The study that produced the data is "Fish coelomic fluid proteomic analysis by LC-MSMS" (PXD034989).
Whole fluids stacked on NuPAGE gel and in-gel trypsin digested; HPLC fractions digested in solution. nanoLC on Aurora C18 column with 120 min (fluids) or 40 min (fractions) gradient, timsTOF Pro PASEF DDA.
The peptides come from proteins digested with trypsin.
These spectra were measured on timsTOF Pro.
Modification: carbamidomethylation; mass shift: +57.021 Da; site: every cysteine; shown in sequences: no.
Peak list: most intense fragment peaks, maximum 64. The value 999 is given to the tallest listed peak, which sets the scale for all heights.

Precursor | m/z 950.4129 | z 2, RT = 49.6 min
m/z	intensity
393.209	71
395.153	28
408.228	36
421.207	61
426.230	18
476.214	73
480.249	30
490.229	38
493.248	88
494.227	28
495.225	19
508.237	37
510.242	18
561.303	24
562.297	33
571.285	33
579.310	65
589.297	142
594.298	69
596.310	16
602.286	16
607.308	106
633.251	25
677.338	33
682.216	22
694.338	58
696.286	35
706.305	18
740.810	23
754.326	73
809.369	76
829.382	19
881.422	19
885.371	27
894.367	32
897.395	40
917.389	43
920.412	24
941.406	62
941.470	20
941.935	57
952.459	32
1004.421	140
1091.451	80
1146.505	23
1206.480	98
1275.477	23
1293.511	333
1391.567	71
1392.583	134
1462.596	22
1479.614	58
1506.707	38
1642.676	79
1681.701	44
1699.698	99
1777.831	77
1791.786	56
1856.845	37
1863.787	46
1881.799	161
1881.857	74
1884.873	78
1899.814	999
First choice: LSGYSVSDSSYCTGFNR
Est. probability: 99%
PTMs: only the fixed ones
Calculated mass: 1898.8105 Da
Error: +0.4 ppm
Intensity explained: 68%
Protein: Ig-like domain-containing protein (A0A8C1VNA4)
Neutral mass: 1898.811 Da
Order taken from the database: L1-S2, G14-R17
Fragment annotation: [(393.209, "a_4"), (395.153, "SGYS internal"), (421.207, "b_4"), (490.229, "b_5-H2O"), (493.248, "y_4"), (508.237, "b_5"), (579.310, "a_6"), (589.297, "b_6-H2O"), (594.298, "y_5"), (607.308, "b_6"), (694.338, "b_7"), (754.326, "y_6"), (809.369, "b_8"), (917.389, "y_7"), (941.406, "prec-H2O²⁺"), (1004.421, "y_8"), (1091.451, "y_9"), (1206.480, "y_10"), (1293.511, "y_11"), (1392.583, "y_12"), (1462.596, "y_13-NH3"), (1479.614, "y_13"), (1642.676, "y_14"), (1681.701, "y_15-H2O"), (1699.698, "y_15"), (1899.814, "prec")]